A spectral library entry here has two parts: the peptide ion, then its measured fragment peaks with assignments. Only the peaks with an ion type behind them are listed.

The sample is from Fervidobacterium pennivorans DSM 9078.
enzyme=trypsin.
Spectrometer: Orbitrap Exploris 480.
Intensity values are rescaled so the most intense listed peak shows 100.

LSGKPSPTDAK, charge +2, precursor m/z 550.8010
129.102   100% y1-18
130.086   8% y1-17
147.113   16% y1
173.128   5% a2
200.140   3% y2-18
201.124   5% b2
218.150   17% y2
240.134   3% b3-18
358.184   3% y7^2
494.260   7% y10^2
531.276   15% y5
618.314   6% y6
697.345   6% y7-18
715.362   54% y7
883.454   6% b9
900.477   7% y9
Chance of being right: 99%